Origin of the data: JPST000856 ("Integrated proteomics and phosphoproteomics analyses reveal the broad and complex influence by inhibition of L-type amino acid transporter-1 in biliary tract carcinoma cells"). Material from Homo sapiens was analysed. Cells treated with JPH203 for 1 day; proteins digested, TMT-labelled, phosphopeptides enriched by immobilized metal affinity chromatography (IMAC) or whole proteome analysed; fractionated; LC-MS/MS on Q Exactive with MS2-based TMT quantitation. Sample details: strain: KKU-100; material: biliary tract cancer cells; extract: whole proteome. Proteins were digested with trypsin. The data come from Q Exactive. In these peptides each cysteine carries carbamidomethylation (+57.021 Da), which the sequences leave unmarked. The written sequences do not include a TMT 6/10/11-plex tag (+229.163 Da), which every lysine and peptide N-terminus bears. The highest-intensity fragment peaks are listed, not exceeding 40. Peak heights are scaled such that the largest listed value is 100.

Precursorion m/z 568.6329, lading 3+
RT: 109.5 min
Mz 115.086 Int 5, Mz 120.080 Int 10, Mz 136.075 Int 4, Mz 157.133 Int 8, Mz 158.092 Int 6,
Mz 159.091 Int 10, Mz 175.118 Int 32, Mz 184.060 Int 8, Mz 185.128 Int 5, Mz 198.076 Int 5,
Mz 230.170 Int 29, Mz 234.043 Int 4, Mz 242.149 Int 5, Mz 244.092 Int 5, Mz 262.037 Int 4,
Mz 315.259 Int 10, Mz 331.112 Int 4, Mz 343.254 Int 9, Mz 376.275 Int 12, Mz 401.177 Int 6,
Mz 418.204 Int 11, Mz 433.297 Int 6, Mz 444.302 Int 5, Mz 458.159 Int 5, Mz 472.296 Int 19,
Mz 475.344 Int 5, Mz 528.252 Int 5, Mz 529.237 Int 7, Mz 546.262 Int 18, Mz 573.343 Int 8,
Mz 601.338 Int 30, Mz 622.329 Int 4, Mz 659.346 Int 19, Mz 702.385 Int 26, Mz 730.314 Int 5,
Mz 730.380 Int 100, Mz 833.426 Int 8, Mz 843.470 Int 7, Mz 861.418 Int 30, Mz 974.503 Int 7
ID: IEEEMLALQNER
Confidence: near certain, 99%
Could also be: none in contention
Formula: C69[13C]4H123N18[15N]O25S
Theoretical neutral mass: 1702.8763 Da
Mass error: +0.3 ppm
Share of listed intensity explained: 82%
From protein: Serine/threonine-protein kinase TAO1 (TAOK1, Q7L7X3)
Protein positions: 849-860
Protein's organism: Homo sapiens
Measured neutral mass: 1702.877 Da
Assignments:
Mz 115.086 Int 5 (unassigned), Mz 120.080 Int 10 (unassigned), Mz 136.075 Int 4 (unassigned), Mz 157.133 Int 8 (int. LA-CO), Mz 158.092 Int 6 (y1-NH3),
Mz 159.091 Int 10 (unassigned), Mz 175.118 Int 32 (y1), Mz 184.060 Int 8 (unassigned), Mz 185.128 Int 5 (int. LA), Mz 198.076 Int 5 (unassigned),
Mz 230.170 Int 29 (cleaved tag), Mz 234.043 Int 4 (unassigned), Mz 242.149 Int 5 (int. LQ), Mz 244.092 Int 5 (int. NE), Mz 262.037 Int 4 (unassigned),
Mz 315.259 Int 10 (a1), Mz 331.112 Int 4 (unassigned), Mz 343.254 Int 9 (b1), Mz 376.275 Int 12 (unassigned), Mz 401.177 Int 6 (y3-NH3),
Mz 418.204 Int 11 (y3), Mz 433.297 Int 6 (unassigned), Mz 444.302 Int 5 (a2), Mz 458.159 Int 5 (unassigned), Mz 472.296 Int 19 (b2),
Mz 475.344 Int 5 (unassigned), Mz 528.252 Int 5 (y4-H2O), Mz 529.237 Int 7 (y4-NH3), Mz 546.262 Int 18 (y4), Mz 573.343 Int 8 (a3),
Mz 601.338 Int 30 (b3), Mz 622.329 Int 4 (unassigned), Mz 659.346 Int 19 (y5), Mz 702.385 Int 26 (a4), Mz 730.314 Int 5 (unassigned),
Mz 730.380 Int 100 (b4), Mz 833.426 Int 8 (a5), Mz 843.470 Int 7 (y7), Mz 861.418 Int 30 (b5), Mz 974.503 Int 7 (b6)